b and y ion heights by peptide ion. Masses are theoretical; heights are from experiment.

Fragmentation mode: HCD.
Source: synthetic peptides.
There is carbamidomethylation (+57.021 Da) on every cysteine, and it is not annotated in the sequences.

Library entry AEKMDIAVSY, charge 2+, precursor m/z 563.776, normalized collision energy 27
182.0812: 0.45 [y(1)]
201.0870: 0.03 [b(2)]
269.1132: 1.00 [y(2)]
329.1819: 0.01 [b(3)]
344.6703: 0.01 [b(6)++]
368.1816: 0.04 [y(3)]
380.1889: 0.04 [b(7)++]
429.7231: 0.02 [b(8)++]
439.2187: 0.01 [y(4)]
460.2224: 0.02 [b(4)]
473.2391: 0.05 [b(9)++]
552.3028: 0.01 [y(5)]
575.2494: 0.06 [b(5)]
688.3334: 0.11 [b(6)]
759.3705: 0.29 [b(7)]
798.3702: 0.01 [y(7)]
858.4390: 0.29 [b(8)]
926.4652: 0.02 [y(8)]
945.4710: 0.06 [b(9)]
1055.5078: 0.01 [y(9)]

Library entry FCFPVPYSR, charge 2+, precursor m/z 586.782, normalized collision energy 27
175.1190: 0.01 [y(1)]
261.6372: 0.01 [y(4)++]
262.1510: 0.01 [y(2)]
308.1064: 0.53 [b(2)]
311.1714: 0.01 [y(5)++]
359.6978: 0.04 [y(6)++]
425.2143: 0.01 [y(3)]
433.2320: 0.14 [y(7)++]
455.1747: 0.10 [b(3)]
513.2473: 0.02 [y(8)++]
522.2671: 0.22 [y(4)]
552.2275: 0.01 [b(4)]
621.3355: 0.04 [y(5)]
651.2960: 0.02 [b(5)]
718.3882: 1.00 [y(6)]
865.4567: 0.59 [y(7)]
1025.4873: 0.02 [y(8)]

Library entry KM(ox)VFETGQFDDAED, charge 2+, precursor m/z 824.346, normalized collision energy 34
134.0448: 0.54 [y(1)]
263.0874: 0.19 [y(2)]
276.1376: 0.40 [b(2)]
375.2061: 0.61 [b(3)]
522.2745: 0.43 [b(4)]
542.7603: 0.13 [b(9)++]
651.3171: 0.52 [b(5)]
657.7872: 0.12 [b(11)++]
752.3647: 0.43 [b(6)]
809.3862: 0.27 [b(7)]
937.4448: 1.00 [b(8)]
1084.5132: 0.10 [b(9)]
1199.5402: 0.08 [b(10)]
1314.5671: 0.15 [b(11)]

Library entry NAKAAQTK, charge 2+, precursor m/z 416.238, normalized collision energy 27
147.1128: 0.31 [y(1)]
186.0873: 0.24 [b(2)]
248.1605: 0.20 [y(2)]
292.6612: 0.02 [b(6)++]
314.1823: 0.03 [b(3)]
323.6978: 0.36 [y(6)++]
343.1850: 0.01 [b(7)++]
359.2163: 0.44 [y(7)++]
376.2191: 0.04 [y(3)]
385.2194: 0.12 [b(4)]
447.2562: 0.24 [y(4)]
456.2565: 0.06 [b(5)]
518.2933: 1.00 [y(5)]
584.3151: 0.09 [b(6)]
646.3882: 0.72 [y(6)]
685.3628: 0.06 [b(7)]
717.4254: 0.13 [y(7)]

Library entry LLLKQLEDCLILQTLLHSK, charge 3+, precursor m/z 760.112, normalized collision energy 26
147.1128: 0.07 [y(1)]
227.1754: 0.38 [b(2)]
234.1448: 0.27 [y(2)]
340.2595: 0.09 [b(3)]
371.2037: 0.25 [y(3)]
413.7427: 0.10 [y(7)++]
468.3544: 0.03 [b(4)]
470.2847: 0.34 [y(8)++]
477.2870: 0.02 [b(8)++]
484.2878: 0.29 [y(4)]
526.8268: 0.16 [y(9)++]
557.3022: 0.23 [b(9)++]
583.3688: 0.03 [y(10)++]
596.4130: 0.09 [b(5)]
597.3719: 0.16 [y(5)]
613.8443: 0.47 [b(10)++]
663.3841: 0.08 [y(11)++]
670.3864: 0.37 [b(11)++]
698.4196: 0.46 [y(6)]
709.4971: 0.07 [b(6)]
720.8976: 0.09 [y(12)++]
726.9283: 0.08 [b(12)++]
785.4189: 0.08 [y(13)++]
790.9576: 0.07 [b(13)++]
826.4781: 0.69 [y(7)]
838.5397: 0.07 [b(7)]
841.4815: 0.10 [b(14)++]
841.9609: 0.23 [y(14)++]
905.9902: 0.28 [y(15)++]
939.5622: 1.00 [y(8)]
953.5666: 0.12 [b(8)]
954.5656: 0.07 [b(16)++]
970.0377: 0.26 [y(16)++]
1023.0950: 0.16 [b(17)++]
1026.5797: 0.29 [y(17)++]
1052.6462: 0.35 [y(9)]
1066.6111: 0.09 [b(18)++]
1113.5973: 0.25 [b(9)]
1226.6813: 0.43 [b(10)]
1339.7654: 0.20 [b(11)]

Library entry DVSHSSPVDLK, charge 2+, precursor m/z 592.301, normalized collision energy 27
147.1128: 0.26 [y(1)]
215.1026: 0.14 [b(2)]
260.1969: 1.00 [y(2)]
302.1347: 0.04 [b(3)]
355.6588: 0.01 [b(7)++]
375.2238: 0.13 [y(3)]
439.1936: 0.19 [b(4)]
441.7376: 0.45 [y(8)++]
462.7065: 0.06 [b(9)++]
474.2922: 0.01 [y(4)]
485.2536: 0.90 [y(9)++]
519.2485: 0.01 [b(10)++]
526.2256: 0.19 [b(5)]
534.7878: 0.16 [y(10)++]
571.3450: 0.13 [y(5)]
613.2576: 0.19 [b(6)]
658.3770: 0.21 [y(6)]
710.3104: 0.12 [b(7)]
745.4091: 0.51 [y(7)]
809.3788: 0.10 [b(8)]
882.4680: 0.14 [y(8)]
924.4058: 0.81 [b(9)]
969.5000: 0.20 [y(9)]
1037.4899: 0.17 [b(10)]

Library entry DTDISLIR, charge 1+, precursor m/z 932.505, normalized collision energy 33
175.1190: 0.31 [y(1)]
217.0819: 0.02 [b(2)]
288.2030: 0.04 [y(2)]
332.1089: 0.19 [b(3)]
401.2871: 0.03 [y(3)]
445.1929: 0.09 [b(4)]
488.3191: 0.08 [y(4)]
532.2249: 0.14 [b(5)]
601.4032: 1.00 [y(5)]
645.3090: 0.08 [b(6)]
716.4301: 0.05 [y(6)]
758.3931: 0.01 [b(7)]
817.4778: 0.54 [y(7)]

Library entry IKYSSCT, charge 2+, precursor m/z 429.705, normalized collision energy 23
120.0655: 0.61 [y(1)]
242.1863: 0.50 [b(2)]
280.0962: 0.40 [y(2)]
367.1282: 0.20 [y(3)]
405.2496: 0.07 [b(3)]
454.1602: 0.12 [y(4)]
492.2816: 0.09 [b(4)]
579.3137: 0.16 [b(5)]
617.2236: 0.52 [y(5)]
739.3444: 0.29 [b(6)]
745.3185: 1.00 [y(6)]

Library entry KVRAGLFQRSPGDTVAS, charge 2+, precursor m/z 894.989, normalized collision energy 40
106.0499: 0.02 [y(1)]
177.0870: 0.05 [y(2)]
228.1707: 0.04 [b(2)]
384.2718: 0.16 [b(3)]
450.7743: 0.02 [b(8)++]
455.3089: 0.03 [b(4)]
512.3303: 0.02 [b(5)]
528.8249: 0.22 [b(9)++]
572.3409: 0.05 [b(10)++]
625.4144: 0.06 [b(6)]
646.3043: 0.04 [y(7)]
649.3780: 0.07 [b(12)++]
706.8915: 1.00 [b(13)++]
757.4153: 0.02 [b(14)++]
772.4828: 0.09 [b(7)]
781.4077: 0.04 [y(15)++]
806.9495: 0.03 [b(15)++]
830.9419: 0.02 [y(16)++]
842.4681: 0.05 [b(16)++]
889.4374: 0.03 [y(9)]
900.5414: 0.12 [b(8)]
1164.5643: 0.02 [y(11)]
1334.6699: 0.03 [y(13)]
1405.7070: 0.03 [y(14)]

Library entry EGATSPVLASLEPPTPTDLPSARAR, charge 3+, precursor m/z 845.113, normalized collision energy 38
175.1190: 0.14 [y(1)]
187.0713: 0.18 [b(2)]
246.1561: 0.06 [y(2)]
258.1085: 0.07 [b(3)]
329.1932: 0.04 [y(6)++]
359.1561: 0.03 [b(4)]
385.7352: 0.20 [y(7)++]
402.2572: 0.02 [y(3)]
443.2487: 0.01 [y(8)++]
446.1881: 0.01 [b(5)]
473.2943: 0.01 [y(4)]
542.2989: 0.16 [y(10)++]
560.3263: 0.02 [y(5)]
592.8228: 0.05 [y(11)++]
641.3491: 0.19 [y(12)++]
657.3791: 0.17 [y(6)]
689.8755: 1.00 [y(13)++]
770.4631: 0.60 [y(7)]
810.9388: 0.02 [y(15)++]
854.4548: 0.10 [y(16)++]
885.4901: 0.03 [y(8)]
889.9734: 0.10 [y(17)++]
946.5154: 0.11 [y(18)++]
986.5378: 0.01 [y(9)]
996.0496: 0.02 [y(19)++]
1044.5760: 0.12 [y(20)++]
1083.5906: 0.15 [y(10)]
1088.0920: 0.03 [y(21)++]
1138.6158: 0.02 [y(22)++]
1184.6382: 0.02 [y(11)]
1281.6909: 0.06 [y(12)]
1378.7438: 0.13 [y(13)]

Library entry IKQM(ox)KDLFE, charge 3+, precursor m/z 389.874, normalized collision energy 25
148.0604: 1.00 [y(1)]
242.1863: 0.11 [b(2)]
295.1288: 0.11 [y(2)]
370.2449: 0.04 [b(3)]
380.7047: 0.13 [b(6)++]
437.2468: 0.28 [b(7)++]
463.7180: 0.01 [y(7)++]
510.7810: 0.27 [b(8)++]
517.2803: 0.04 [b(4)]
527.7655: 0.69 [y(8)++]
645.3752: 0.03 [b(5)]
760.4022: 0.15 [b(6)]
873.4863: 0.06 [b(7)]
926.4288: 0.01 [y(7)]